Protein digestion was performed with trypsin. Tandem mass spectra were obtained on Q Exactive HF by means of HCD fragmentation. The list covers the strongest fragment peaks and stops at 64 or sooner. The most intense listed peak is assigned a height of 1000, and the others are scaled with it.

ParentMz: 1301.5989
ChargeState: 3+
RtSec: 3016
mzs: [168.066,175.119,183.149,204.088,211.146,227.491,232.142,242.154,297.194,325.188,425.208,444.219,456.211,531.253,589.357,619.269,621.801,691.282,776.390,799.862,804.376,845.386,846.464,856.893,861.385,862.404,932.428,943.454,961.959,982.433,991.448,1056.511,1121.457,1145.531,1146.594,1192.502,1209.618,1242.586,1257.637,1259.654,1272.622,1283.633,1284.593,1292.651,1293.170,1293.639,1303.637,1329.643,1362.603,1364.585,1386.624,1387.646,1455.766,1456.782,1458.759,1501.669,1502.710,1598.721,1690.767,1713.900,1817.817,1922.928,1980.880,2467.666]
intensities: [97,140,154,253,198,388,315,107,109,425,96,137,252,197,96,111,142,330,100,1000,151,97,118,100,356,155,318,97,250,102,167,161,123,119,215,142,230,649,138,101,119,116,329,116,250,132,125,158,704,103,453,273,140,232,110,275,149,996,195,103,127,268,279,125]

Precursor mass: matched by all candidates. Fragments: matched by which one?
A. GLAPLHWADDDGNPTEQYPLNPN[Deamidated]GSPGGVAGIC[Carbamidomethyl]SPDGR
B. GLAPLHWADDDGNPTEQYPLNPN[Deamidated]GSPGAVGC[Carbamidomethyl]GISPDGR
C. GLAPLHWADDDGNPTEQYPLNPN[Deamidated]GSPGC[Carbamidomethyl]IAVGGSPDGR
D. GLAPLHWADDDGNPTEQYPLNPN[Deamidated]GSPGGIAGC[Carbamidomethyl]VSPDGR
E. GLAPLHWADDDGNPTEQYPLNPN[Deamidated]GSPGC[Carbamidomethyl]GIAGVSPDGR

Candidate A: GLAPLHWADDDGNPTEQYPLNPN[Deamidated]GSPGGVAGIC[Carbamidomethyl]SPDGR.

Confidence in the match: 0.95
Fragment annotation: 175.12 [y(1)], 183.15 [PL-CO internal], 211.15 [PL internal], 232.14 [y(2)], 242.15 [b(3)], 325.19 [PLN internal], 444.22 [y(4)], 456.21 [PTEQ internal], 531.25 [y(5)], 589.36 [b(6)], 621.80 [y(13)²⁺], 691.28 [y(6)], 799.86 [y(17)²⁺], 804.38 [y(7)], 845.39 [b(16)²⁺], 846.46 [b(8)], 856.89 [y(18)²⁺], 861.39 [y(8)], 932.43 [y(9)], 961.96 [y(20)²⁺], 982.43 [b(18)-NH3²⁺], 1145.53 [y(12)], 1242.59 [y(13)], 1329.64 [y(14)], 1362.60 [b(13)], 1386.62 [y(15)], 1501.67 [y(16)], 1598.72 [y(17)], 1817.82 [b(17)], 1922.93 [y(20)], 1980.88 [b(18)]